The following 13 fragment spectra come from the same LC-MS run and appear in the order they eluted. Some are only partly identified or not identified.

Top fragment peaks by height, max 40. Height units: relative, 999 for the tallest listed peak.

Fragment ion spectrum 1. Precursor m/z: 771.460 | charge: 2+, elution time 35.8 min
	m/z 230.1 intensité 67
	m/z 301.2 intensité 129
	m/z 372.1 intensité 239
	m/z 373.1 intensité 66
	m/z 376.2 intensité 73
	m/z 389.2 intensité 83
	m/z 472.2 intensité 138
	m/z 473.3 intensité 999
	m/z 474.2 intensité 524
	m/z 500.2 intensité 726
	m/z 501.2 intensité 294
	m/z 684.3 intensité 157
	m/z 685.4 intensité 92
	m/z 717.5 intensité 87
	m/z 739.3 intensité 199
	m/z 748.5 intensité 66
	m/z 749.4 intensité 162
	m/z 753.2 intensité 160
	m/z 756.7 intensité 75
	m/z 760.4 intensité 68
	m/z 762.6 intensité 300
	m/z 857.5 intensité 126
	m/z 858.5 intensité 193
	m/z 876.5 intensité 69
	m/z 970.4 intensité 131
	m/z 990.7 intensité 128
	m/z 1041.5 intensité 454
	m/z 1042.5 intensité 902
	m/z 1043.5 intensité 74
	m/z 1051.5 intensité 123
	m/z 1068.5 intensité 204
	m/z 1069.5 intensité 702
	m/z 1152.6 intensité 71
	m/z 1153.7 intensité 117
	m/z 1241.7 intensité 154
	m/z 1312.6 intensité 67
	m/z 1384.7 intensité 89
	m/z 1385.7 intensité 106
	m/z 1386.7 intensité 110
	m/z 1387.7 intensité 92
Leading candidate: (tmt)-AAQPSPSTVPK(tmt) as its M+1 isotope
Probability: 0.90
Next best: (tmt)-AAQ(deam)PSPSTVPK(tmt), probability 0.05
Deamidation and a 13C precursor both add about 1 Da.
Share of listed intensity explained: 46%; Stretches of unproven order: P4-S5, S7-V9
Explained peaks under the best match: 301.2 = b1, 372.1 = b2, 373.1 = b2 M+1, 376.2 = y1, 472.2 = a3, 473.3 = y2, 500.2 = b3, 501.2 = b3 M+1, 684.3 = b5, 685.4 = b5 M+1, 760.4 = y5, 857.5 = y6, 1041.5 = y8, 1051.5 = b9-NH3, 1068.5 = b9, 1152.6 = y9-NH3

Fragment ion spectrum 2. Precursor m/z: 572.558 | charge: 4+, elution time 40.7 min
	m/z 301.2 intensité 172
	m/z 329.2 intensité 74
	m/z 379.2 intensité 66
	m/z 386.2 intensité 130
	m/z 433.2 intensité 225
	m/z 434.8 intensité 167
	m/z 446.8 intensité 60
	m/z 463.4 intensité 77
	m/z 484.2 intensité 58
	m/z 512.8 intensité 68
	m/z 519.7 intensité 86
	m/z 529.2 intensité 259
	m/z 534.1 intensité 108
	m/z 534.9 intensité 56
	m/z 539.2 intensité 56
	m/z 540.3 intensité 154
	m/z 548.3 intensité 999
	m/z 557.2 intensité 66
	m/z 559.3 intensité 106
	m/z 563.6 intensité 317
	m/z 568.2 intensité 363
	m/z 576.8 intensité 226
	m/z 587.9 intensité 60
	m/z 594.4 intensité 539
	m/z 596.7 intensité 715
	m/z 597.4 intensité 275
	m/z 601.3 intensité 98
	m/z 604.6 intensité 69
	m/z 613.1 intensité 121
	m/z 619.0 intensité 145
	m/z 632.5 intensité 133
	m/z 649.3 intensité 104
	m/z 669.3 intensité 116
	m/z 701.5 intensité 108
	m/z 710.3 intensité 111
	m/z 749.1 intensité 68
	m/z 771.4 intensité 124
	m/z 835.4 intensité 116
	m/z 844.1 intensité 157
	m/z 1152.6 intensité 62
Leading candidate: (tmt)-VGP(ox)P(ox)GPSGNAGPP(ox)GPP(ox)GPAGK(tmt)
Probability: 0.65
Explained peaks: 301.2 = a1 or y4^2+, 329.2 = b1, 386.2 = b2, 433.2 = y2, 434.8 = y7^2+, 463.4 = y8^2+, 512.8 = b9^2+, 519.7 = y9^2+, 539.2 = b10-H2O^2+, 548.3 = b10^2+, 576.8 = b11^2+, 587.9 = y11-H2O^2+, 594.4 = b4-H2O, 596.7 = y11^2+, 601.3 = y4, 632.5 = y12^2+, 669.3 = b5, 701.5 = b14-H2O^2+, 710.3 = b14^2+, 771.4 = y6, 844.1 = b17^2+, 1152.6 = b11

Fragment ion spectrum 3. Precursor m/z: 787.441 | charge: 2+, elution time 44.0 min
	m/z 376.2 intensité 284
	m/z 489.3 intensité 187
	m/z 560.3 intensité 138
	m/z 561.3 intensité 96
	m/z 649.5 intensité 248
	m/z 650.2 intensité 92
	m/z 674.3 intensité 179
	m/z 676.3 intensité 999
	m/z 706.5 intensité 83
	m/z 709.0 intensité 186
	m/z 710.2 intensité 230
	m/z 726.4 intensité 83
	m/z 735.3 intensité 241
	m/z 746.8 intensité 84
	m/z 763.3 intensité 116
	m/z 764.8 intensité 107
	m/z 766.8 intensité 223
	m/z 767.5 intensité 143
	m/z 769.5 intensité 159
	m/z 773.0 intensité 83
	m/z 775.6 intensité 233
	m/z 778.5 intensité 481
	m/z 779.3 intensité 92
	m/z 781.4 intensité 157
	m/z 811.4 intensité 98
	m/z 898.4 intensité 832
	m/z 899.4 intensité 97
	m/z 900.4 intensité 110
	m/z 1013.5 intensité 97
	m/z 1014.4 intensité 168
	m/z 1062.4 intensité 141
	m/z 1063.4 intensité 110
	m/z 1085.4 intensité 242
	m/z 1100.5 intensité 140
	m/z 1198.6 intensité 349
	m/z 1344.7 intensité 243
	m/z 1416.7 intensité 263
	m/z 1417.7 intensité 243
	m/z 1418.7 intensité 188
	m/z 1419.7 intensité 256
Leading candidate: (tmt)-PFSN(deam)SHNALK(tmt)
Probability: 0.99
Share of listed intensity explained: 57%; Stretches of unproven order: P1-F2
Explained peaks: 376.2 = y1, 489.3 = y2, 560.3 = y3, 561.3 = b3, 674.3 = y4, 676.3 = b4, 735.3 = a5, 763.3 = b5, 778.5 = precursor-H2O^2+, 811.4 = y5, 898.4 = y6, 899.4 = y6 M+1, 900.4 = b6, 1013.5 = y7, 1014.4 = b7, 1085.4 = b8, 1100.5 = y8, 1198.6 = b9

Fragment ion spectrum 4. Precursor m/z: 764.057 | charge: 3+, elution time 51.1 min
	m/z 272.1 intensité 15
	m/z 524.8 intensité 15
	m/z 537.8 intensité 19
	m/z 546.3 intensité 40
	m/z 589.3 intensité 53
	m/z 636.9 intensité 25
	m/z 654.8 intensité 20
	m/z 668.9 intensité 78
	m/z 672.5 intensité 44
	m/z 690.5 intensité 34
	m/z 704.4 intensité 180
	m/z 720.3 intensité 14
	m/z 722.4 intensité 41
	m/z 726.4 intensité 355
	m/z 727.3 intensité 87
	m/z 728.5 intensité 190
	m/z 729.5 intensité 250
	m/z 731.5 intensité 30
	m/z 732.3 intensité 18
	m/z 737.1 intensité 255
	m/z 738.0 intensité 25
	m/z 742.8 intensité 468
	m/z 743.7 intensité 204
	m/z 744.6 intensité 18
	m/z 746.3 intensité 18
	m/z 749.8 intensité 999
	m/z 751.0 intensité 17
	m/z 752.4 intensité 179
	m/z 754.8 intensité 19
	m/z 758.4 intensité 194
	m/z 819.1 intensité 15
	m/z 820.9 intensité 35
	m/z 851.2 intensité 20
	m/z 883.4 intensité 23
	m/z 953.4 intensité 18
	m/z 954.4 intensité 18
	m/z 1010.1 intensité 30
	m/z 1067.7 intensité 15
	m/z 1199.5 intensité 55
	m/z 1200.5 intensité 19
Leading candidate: (tmt)-YLATASTM(ox)DHAR(cit)HGFLPR
Probability: 0.40
Explained peaks: 546.3 = y9^2+, 589.3 = y5, 704.4 = b11^2+, 726.4 = y6, 727.3 = y6 M+1, 731.5 = b5-H2O, 732.3 = b5-H2O M+1, 758.4 = precursor-H2O^3+, 883.4 = y7, 1010.1 = b16^2+, 1199.5 = b9, 1200.5 = b9 M+1

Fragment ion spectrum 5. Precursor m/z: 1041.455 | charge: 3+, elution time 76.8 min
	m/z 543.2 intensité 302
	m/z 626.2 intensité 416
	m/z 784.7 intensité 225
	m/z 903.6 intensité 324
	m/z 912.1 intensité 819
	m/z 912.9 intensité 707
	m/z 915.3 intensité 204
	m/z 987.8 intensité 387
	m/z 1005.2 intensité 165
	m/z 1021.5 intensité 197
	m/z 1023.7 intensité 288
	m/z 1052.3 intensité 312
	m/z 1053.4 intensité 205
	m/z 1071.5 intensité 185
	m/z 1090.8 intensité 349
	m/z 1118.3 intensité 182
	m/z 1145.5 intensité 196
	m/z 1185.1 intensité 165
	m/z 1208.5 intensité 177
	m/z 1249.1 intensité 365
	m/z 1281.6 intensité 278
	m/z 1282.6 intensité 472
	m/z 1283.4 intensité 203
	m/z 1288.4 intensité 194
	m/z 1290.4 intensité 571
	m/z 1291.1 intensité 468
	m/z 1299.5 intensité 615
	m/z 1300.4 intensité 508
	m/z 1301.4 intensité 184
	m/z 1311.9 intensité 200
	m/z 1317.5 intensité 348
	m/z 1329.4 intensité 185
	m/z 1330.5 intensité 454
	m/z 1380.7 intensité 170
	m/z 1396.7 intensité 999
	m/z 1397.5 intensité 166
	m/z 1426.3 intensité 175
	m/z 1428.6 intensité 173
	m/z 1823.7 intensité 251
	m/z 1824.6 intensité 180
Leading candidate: (tmt)-TPDFC(cam)AMSC(cam)PPSLVYNHC(cam)EHGC(cam)PR as its M+1 isotope
Probability: 0.75
Next best: (tmt)-TPDFC(cam)AMSC(cam)PPSLVYN(deam)HC(cam)EHGC(cam)PR, probability 0.15
Deamidation and a 13C precursor both add about 1 Da.
Explained peaks under the best match: 543.2 = b3, 626.2 = y5, 912.1 = y15^2+, 915.3 = y7, 1052.3 = y8, 1053.4 = y8 M+1, 1290.4 = y21^2+, 1299.5 = b9, 1300.4 = b9 M+1, 1317.5 = b20^2+, 1329.4 = y10, 1428.6 = y11

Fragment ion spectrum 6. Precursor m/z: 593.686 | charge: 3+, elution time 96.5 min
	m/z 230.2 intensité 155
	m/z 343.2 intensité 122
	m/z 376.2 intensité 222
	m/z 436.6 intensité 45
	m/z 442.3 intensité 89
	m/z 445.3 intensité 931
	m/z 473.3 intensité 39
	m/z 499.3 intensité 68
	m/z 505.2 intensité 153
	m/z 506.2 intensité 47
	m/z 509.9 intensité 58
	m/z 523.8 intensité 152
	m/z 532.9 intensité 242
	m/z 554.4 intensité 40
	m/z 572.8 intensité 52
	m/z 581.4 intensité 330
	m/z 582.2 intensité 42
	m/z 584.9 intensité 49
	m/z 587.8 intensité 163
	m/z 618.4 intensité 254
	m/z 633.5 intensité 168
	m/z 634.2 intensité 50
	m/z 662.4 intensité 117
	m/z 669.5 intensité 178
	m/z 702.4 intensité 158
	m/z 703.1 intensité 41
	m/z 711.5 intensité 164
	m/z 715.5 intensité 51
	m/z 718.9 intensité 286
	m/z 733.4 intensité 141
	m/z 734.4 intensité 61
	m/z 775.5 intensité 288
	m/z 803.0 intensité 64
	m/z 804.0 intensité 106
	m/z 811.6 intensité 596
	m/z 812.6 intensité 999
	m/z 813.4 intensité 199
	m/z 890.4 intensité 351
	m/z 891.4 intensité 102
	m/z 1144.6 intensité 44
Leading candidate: (tmt)-LVGYLDRN(deam)LEK(tmt)
Probability: 0.99
Share of listed intensity explained: 58%; Stretches of unproven order: none
Explained peaks: 343.2 = b1, 376.2 = y1, 442.3 = b2, 445.3 = y5^2+, 499.3 = b3, 505.2 = y2, 506.2 = y2 M+1, 523.8 = b7^2+, 581.4 = b8^2+, 587.8 = precursor-H2O^3+, 618.4 = y3, 662.4 = b4, 669.5 = y9^2+, 702.4 = b10^2+, 715.5 = y4-H2O, 718.9 = y10^2+, 733.4 = y4, 734.4 = y4 M+1, 775.5 = b5, 890.4 = b6, 891.4 = b6 M+1, 1144.6 = b8-NH3

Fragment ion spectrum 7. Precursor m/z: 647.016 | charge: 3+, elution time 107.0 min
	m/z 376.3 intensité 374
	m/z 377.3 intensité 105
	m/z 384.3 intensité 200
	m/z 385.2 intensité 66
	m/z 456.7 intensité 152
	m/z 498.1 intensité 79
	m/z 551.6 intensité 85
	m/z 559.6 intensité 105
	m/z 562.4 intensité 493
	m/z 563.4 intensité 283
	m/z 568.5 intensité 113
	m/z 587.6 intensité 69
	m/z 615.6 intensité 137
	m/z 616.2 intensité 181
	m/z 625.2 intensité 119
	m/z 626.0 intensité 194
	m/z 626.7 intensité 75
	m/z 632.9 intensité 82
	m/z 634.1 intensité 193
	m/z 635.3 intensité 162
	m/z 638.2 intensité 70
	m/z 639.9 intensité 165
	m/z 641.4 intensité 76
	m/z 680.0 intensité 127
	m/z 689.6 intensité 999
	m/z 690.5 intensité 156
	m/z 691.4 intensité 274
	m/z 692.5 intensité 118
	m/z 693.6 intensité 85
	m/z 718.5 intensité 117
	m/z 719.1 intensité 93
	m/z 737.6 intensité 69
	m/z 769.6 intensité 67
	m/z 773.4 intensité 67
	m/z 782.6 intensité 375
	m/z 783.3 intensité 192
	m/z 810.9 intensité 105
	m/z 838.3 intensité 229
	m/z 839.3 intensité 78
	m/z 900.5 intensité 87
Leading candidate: C(cam)LIHDGAAPISLEWK(tmt)
Probability: 0.60
Explained peaks: 376.3 = y1, 377.3 = y1 M+1, 384.3 = b7^2+, 551.6 = y7^2+, 562.4 = y2, 568.5 = b11^2+, 625.2 = b12^2+, 689.6 = b13^2+, 691.4 = y3, 692.5 = y3 M+1, 773.4 = b14-H2O^2+, 782.6 = b14^2+, 838.3 = b8, 839.3 = b8 M+1

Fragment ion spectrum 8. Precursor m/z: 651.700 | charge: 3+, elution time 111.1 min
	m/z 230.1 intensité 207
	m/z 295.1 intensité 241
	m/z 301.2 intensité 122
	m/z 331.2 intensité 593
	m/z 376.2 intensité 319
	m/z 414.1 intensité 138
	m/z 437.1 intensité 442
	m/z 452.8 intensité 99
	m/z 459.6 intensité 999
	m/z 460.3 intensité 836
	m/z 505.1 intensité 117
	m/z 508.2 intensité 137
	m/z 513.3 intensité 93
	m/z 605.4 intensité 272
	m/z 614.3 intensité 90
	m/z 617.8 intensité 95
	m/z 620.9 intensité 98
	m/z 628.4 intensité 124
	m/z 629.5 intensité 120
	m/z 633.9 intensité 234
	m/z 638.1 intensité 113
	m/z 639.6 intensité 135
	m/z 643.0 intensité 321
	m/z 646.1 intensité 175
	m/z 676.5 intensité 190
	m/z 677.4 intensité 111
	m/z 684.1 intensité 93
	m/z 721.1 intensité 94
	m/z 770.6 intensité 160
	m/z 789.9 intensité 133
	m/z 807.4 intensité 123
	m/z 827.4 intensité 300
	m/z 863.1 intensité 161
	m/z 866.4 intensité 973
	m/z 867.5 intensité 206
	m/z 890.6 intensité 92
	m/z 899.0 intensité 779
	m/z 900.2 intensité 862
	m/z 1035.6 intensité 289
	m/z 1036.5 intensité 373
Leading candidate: (tmt)-AIVYMIDAADREK(tmt)
Probability: 0.99
Share of listed intensity explained: 34%; Cleavage: one end was not made by the enzyme; Stretches of unproven order: I6-D7, A8-D10
Explained peaks: 301.2 = b1, 331.2 = y3^2+, 376.2 = y1, 414.1 = b2, 459.6 = y6^2+, 505.1 = y2, 513.3 = b3, 639.6 = y9^2+, 676.5 = b4, 721.1 = y10^2+, 770.6 = y11^2+, 789.9 = b12^2+, 807.4 = b5, 827.4 = y12^2+, 1035.6 = b7

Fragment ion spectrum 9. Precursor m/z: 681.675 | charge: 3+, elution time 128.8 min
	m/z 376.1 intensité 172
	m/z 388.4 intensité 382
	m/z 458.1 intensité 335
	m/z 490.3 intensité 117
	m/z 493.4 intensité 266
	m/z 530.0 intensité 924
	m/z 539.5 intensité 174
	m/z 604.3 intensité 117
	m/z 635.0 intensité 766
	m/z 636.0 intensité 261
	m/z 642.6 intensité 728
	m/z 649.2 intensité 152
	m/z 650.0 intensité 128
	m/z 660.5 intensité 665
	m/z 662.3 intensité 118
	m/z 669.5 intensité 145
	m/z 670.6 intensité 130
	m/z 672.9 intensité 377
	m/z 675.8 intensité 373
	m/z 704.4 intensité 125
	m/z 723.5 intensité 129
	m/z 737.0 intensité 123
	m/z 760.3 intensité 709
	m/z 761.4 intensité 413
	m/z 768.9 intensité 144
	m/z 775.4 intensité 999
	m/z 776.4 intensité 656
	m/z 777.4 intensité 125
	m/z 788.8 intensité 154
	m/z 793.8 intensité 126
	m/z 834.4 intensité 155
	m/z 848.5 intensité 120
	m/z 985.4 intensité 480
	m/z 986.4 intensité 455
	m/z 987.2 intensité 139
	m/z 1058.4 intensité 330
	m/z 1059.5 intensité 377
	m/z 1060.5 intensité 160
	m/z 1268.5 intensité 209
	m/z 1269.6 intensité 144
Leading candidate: (tmt)-GDDGWPGAP(ox)GLP(ox)GFP(ox)GLR
Probability: 0.40
Explained peaks: 388.4 = y7^2+, 458.1 = y4, 493.4 = b8^2+, 530.0 = y10^2+, 635.0 = b11^2+, 642.6 = y13^2+, 662.3 = y6, 675.8 = precursor-H2O^3+, 760.3 = b5, 761.4 = b5 M+1, 775.4 = y7, 793.8 = b14^2+, 985.4 = b8, 1058.4 = y10, 1268.5 = b11, 1269.6 = b11 M+1

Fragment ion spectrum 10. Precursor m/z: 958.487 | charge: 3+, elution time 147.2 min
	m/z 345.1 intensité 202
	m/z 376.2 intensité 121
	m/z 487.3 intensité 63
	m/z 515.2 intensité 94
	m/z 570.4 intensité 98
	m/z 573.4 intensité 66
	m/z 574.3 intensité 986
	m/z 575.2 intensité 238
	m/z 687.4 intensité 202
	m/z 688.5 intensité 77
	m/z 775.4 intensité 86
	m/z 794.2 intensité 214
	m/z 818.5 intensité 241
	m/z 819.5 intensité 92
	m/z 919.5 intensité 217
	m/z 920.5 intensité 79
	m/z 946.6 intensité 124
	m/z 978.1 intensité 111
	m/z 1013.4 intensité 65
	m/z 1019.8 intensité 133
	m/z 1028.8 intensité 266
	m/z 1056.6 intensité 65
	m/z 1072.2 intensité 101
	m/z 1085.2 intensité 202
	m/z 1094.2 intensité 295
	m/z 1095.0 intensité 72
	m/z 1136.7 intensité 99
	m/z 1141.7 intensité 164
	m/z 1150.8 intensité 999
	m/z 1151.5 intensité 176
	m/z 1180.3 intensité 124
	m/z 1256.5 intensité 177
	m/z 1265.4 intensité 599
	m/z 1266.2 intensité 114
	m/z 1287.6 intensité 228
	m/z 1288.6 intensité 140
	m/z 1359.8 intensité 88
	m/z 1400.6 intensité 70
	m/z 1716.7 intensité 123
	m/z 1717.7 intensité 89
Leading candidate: (tmt)-N(deam)GLPYFSYDLGSGDTHTMIPTK(tmt)
Probability: 0.98
Share of listed intensity explained: 85%; Stretches of unproven order: G2-L3, P4-Y5, F6-D9, G11-D14, P20-T21
Explained peaks: 345.1 = b1, 376.2 = y1, 487.3 = a3, 515.2 = b3, 574.3 = y3, 575.2 = y3 M+1, 687.4 = y4, 688.5 = y4 M+1, 775.4 = b5, 794.2 = y13^2+, 818.5 = y5, 819.5 = y5 M+1, 919.5 = y6, 920.5 = y6 M+1, 978.1 = b16^2+, 1028.8 = b17^2+, 1056.6 = y7, 1085.2 = b18-H2O^2+, 1094.2 = b18^2+, 1141.7 = b19-H2O^2+, 1150.8 = b19^2+, 1180.3 = y19^2+, 1256.5 = y21-NH3^2+ or y21-H2O^2+, 1265.4 = y21^2+, 1287.6 = b9, 1288.6 = b9 M+1, 1400.6 = b10, 1716.7 = b14, 1717.7 = b14 M+1

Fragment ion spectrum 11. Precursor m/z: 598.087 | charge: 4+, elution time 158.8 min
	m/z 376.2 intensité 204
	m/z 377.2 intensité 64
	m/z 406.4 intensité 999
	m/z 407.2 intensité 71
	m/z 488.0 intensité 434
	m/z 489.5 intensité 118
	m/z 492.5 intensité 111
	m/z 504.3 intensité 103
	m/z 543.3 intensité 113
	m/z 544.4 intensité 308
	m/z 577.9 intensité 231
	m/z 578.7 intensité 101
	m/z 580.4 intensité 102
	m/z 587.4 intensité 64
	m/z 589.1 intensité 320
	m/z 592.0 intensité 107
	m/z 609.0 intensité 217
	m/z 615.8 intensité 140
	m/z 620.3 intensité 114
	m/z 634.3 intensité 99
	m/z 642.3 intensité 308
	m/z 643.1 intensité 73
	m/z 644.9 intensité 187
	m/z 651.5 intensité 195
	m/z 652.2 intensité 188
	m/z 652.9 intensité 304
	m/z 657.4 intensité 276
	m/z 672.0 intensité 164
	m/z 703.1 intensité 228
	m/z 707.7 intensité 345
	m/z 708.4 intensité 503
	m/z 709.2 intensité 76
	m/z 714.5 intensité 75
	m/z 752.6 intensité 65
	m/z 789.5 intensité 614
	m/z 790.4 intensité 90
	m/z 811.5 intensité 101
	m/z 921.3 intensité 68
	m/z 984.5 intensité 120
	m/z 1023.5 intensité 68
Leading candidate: (tmt)-AQDLPMVTSELYPPQLK(tmt) as its M+1 isotope
Probability: 0.99
Share of listed intensity explained: 66%; Stretches of unproven order: A1-D3, P5-M6, P14-Q15
Explained peaks: 376.2 = y1, 377.2 = y1 M+1, 406.4 = y5^2+, 488.0 = y6^2+, 489.5 = y2, 543.3 = b8^2+, 544.4 = b3, 577.9 = b9-H2O^2+, 609.0 = y8^2+, 642.3 = b10-H2O^2+, 651.5 = b10^2+, 652.2 = y9^2+, 657.4 = b4, 703.1 = y10^2+, 708.4 = b11^2+, 714.5 = y4, 752.6 = y11^2+, 789.5 = b12^2+, 811.5 = y5, 984.5 = b7

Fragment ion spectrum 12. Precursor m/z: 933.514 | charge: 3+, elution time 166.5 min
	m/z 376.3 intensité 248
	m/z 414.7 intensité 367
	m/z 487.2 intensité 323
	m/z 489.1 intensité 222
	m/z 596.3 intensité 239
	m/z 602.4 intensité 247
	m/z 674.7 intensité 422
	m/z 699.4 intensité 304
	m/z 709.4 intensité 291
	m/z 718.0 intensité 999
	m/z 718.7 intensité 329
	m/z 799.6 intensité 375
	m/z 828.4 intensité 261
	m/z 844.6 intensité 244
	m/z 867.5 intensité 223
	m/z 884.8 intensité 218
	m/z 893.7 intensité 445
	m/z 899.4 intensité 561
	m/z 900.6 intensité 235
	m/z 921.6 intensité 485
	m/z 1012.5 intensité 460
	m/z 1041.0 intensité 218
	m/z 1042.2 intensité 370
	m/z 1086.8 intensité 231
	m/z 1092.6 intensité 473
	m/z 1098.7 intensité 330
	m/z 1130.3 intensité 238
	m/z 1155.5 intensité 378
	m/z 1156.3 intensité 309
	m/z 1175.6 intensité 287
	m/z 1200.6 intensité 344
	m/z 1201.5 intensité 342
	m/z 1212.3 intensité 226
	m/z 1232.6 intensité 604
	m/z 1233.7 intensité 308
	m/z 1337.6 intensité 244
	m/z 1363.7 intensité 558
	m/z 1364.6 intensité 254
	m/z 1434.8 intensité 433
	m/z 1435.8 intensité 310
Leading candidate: (tmt)-AADLVEALYGMPHNNQEIILK(tmt) as its M+1 isotope
Probability: 0.95
Share of listed intensity explained: 72%; Stretches of unproven order: A1-D3, L4-V5, N15-Q16
Explained peaks: 376.3 = y1, 487.2 = b3, 489.1 = y2, 596.3 = y13^3+, 602.4 = y3, 699.4 = b5, 718.0 = y10^2+, 799.6 = b13^2+, 828.4 = b6, 844.6 = y5, 893.7 = y13^2+, 899.4 = b7, 900.6 = b7 M+1, 1012.5 = b8, 1041.0 = y16-H2O^2+, 1042.2 = b17^2+, 1086.8 = y7, 1098.7 = b18^2+, 1155.5 = b19^2+, 1175.6 = b9, 1200.6 = y8, 1232.6 = b10, 1233.7 = b10 M+1, 1337.6 = y9, 1363.7 = b11, 1364.6 = b11 M+1, 1434.8 = y10, 1435.8 = y10 M+1

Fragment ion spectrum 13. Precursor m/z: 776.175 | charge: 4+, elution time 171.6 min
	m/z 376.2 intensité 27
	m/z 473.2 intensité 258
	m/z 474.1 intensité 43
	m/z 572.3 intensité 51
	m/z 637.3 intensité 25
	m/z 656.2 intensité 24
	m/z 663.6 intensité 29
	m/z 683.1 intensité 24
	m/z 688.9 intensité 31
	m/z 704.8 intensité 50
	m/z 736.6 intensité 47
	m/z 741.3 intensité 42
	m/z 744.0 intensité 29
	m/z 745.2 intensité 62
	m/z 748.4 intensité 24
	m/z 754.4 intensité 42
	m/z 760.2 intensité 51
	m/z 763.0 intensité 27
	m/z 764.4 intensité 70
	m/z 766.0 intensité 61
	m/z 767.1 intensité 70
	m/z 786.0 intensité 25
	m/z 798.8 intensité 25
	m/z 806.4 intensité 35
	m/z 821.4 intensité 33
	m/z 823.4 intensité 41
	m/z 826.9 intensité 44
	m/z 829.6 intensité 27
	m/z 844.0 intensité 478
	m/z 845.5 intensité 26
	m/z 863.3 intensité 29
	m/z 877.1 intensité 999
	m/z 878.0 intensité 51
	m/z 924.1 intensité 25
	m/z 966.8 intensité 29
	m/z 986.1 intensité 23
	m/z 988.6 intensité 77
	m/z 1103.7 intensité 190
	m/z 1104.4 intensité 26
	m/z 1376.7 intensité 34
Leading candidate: (tmt)-VPGSQLTLGYMEEHGFTEPILVPK(tmt) as its M+1 isotope
Probability: 0.90
Share of listed intensity explained: 65%; Stretches of unproven order: V1-M11, E12-F16, T17-E18, P19-L21
Explained peaks: 376.2 = y1, 473.2 = y2, 474.1 = y2 M+1, 572.3 = y3, 844.0 = b21^3+ or y20^3+, 877.1 = b22^3+ or b14-H2O^2+, 988.6 = b16^2+, 1103.7 = b18^2+, 1376.7 = b11

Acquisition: The material is from Homo sapiens. Proteins were digested with trypsin. Acquisition: CID on Orbitrap Fusion. Expect fragment mass errors of up to 0.5 m/z.